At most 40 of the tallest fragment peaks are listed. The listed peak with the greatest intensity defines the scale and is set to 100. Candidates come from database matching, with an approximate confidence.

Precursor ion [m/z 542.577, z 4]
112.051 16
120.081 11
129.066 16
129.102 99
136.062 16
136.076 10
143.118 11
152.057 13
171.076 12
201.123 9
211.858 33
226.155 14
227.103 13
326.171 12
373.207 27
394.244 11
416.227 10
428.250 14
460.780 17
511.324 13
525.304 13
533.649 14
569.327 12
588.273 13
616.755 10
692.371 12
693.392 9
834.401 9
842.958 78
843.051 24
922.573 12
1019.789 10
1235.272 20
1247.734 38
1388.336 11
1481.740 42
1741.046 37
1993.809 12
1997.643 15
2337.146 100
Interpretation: KVEAPPAKVPEVPKKPVPEK
Match confidence: highly likely
Chemical formula: C101H171N25O27 | Calculated mass: 2166.2776 Da | Intensity explained: 29% | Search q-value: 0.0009 | Taxon: Homo sapiens | Neutral mass: 2166.279 Da | Residues whose order the peaks leave open: K1-A4, P6-A7, K8-V9, P10-E11, P13-K15, P16-V17, P18-K20
Labelled peaks:
m/z 129.102: y1-H2O
m/z 373.207: y3
m/z 428.250: b4
m/z 460.780: b9(2+)
m/z 511.324: y9(2+)
m/z 525.304: b5
m/z 569.327: y5
m/z 693.392: b7
m/z 922.573: y8
m/z 1247.734: y11

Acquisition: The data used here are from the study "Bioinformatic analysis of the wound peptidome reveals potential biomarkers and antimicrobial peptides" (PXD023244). The sample was sourced from Homo sapiens. Experimental condition: material: wound fluid; method: Q Exactive HF-X, label free, data-dependent acquisition. These peptides were analyzed without prior protease digestion.